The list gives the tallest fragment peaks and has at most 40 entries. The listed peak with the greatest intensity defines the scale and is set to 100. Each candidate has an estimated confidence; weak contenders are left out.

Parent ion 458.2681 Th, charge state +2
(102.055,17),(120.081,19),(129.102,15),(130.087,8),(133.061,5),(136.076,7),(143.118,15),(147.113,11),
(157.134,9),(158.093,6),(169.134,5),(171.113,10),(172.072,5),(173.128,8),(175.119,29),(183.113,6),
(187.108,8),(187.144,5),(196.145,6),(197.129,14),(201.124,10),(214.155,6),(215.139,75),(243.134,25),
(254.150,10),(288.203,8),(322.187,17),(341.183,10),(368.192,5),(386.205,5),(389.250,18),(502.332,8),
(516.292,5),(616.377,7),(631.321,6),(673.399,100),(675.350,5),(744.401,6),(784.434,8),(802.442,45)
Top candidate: LEGNITIR
Reliability: 99%
PTMs: none
Calculated mass: 914.5185 Da
Mass error: +3.4 ppm
Backbone bonds with an ion: 7 of 7
Fragment annotation:
175.119  y1 +R
288.203  y2 +I
389.250  y3 +T
502.332  y4 +I
616.377  y5 +N
673.399  y6 +G
802.442  y7 +E
243.134  b2 +LE
158.093  y1-17
784.434  y7-18
215.139  a2
172.072  internal GN
386.205  internal GNIT
102.055  immonium E

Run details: The protease here was trypsin. How were the spectra acquired? On Q Exactive HF, using HCD.